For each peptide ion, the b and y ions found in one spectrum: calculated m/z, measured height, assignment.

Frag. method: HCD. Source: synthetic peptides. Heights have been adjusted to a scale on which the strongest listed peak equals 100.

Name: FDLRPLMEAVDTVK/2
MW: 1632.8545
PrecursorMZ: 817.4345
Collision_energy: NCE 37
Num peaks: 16
147.113 100 y1
246.181 27 y2
263.103 12 b2
347.229 25 y3
462.256 17 y4
501.758 28 b8++
532.288 23 b4
537.276 28 b9++
686.387 43 y12++
873.465 17 b7
1002.508 46 b8
1073.545 62 b9
1102.581 13 y10
1172.613 12 b10
1287.640 70 b11
1388.688 20 b12

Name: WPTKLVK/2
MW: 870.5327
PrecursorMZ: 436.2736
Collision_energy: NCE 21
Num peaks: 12
147.113 30 y1
246.181 5 y2
284.139 10 b2
294.708 2 y5++
343.234 23 y6++
359.265 3 y3
487.360 2 y4
513.282 1 b4
588.408 27 y5
626.366 2 b5
685.461 100 y6
725.434 14 b6

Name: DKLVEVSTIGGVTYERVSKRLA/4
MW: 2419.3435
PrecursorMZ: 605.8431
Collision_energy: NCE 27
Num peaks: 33
203.139 2 y2
244.129 2 b2
342.700 2 b6++
357.213 2 b3
386.216 2 b7++
408.235 1 y10+++
415.272 1 y7++
436.740 1 b8++
441.258 1 y11+++
456.282 3 b4
460.265 2 y12+++
479.272 5 y13+++
479.793 1 y8++
516.967 7 y14+++
550.649 3 y15+++
561.325 5 y9++
579.660 2 y16+++
585.324 7 b5
611.849 13 y10++
661.383 4 y11++
684.393 7 b6
688.720 1 y19+++
689.894 22 y12++
718.404 100 y13++
726.414 1 y20+++
771.425 4 b7
774.946 16 y14++
825.470 7 y15++
868.986 5 y16++
872.472 10 b8
983.042 1 y18++
985.556 1 b9
1099.599 1 b11

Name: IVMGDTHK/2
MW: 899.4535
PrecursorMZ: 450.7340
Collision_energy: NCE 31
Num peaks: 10
147.113 2 y1
213.160 31 b2
284.172 13 y2
344.658 3 y6++
385.219 13 y3
394.192 4 y7++
500.246 2 y4
557.268 25 y5
688.308 100 y6
787.377 25 y7

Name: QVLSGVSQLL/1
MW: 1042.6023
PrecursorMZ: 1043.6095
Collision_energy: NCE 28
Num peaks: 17
132.102 3 y1
228.134 30 b2
245.186 8 y2
341.218 34 b3
373.245 12 y3
428.250 23 b4
460.277 18 y4
485.272 72 b5
559.345 4 y5
584.340 100 b6
616.366 13 y6
671.372 34 b7
703.398 30 y7
799.431 67 b8
816.483 34 y8
912.515 74 b9
915.551 1 y9

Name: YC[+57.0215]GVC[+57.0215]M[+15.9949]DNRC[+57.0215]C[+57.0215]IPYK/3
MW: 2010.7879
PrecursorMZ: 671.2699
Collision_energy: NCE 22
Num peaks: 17
147.113 2 y1
310.176 1 y2
324.101 26 b2
381.123 3 b3
407.229 5 y3
480.191 3 b4
555.763 7 y8++
613.276 1 y9++
686.794 2 y10++
766.809 18 y11++
803.290 2 b12++
816.344 6 y12++
844.854 100 y13++
851.817 1 b13++
902.284 1 b7
924.870 17 y14++
1110.518 1 y8